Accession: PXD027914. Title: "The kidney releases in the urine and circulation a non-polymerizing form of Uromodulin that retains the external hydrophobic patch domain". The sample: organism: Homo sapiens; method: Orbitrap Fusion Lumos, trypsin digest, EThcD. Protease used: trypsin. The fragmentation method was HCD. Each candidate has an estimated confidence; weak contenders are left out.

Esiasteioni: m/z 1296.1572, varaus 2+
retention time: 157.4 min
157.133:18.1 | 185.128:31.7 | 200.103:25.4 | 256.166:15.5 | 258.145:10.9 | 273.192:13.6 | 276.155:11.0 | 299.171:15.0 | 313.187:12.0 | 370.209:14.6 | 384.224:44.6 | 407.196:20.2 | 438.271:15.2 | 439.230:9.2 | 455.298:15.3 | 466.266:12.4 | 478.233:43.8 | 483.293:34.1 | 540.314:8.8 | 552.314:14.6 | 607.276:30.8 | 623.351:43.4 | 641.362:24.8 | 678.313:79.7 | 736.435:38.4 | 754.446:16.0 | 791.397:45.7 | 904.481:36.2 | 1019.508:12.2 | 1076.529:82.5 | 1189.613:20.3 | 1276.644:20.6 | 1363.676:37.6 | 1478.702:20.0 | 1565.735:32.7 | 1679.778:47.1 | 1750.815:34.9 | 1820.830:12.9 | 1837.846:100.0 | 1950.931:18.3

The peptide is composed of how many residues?
26 residues in total.

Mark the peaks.
y2 +EK 276.155
y3 +M 407.196
y4 +A 478.233
y5 +E 607.276
y6 +A 678.313
y7 +I 791.397
y8 +I 904.481
y9 +D 1019.508
y10 +G 1076.529
y11 +I 1189.613
y12 +S 1276.644
y13 +S 1363.676
y14 +D 1478.702
y15 +S 1565.735
y16 +N 1679.778
y17 +A 1750.815
y18 +S 1837.846
y19 +I 1950.931
b2 +AI 185.128
b3 +A 256.166
b4 +Q 384.224
b5 +V 483.293
b6 +G 540.314
b7 +T 641.362
b8 +I 754.446
y2-18 258.145
y18-17 1820.830
b5-17 466.266
b7-18 623.351
b8-18 736.435
a2 157.133
a5 455.298
internal AQ 200.103
internal AQV 299.171
internal IAQ 313.187

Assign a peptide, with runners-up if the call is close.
{"AIAQVGTISANSDSSIGDIIAEAMEK": "90%"}

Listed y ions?
y2, y3, y4, y5, y6, y7, y8, y9, y10, y11, y12, y13, y14, y15, y16, y17, y18 and y19.

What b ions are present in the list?
b2, b3, b4, b5, b6, b7 and b8.

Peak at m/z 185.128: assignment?
It is b2 at m/z 185.128: the first 2 residues (AI), charge 1+.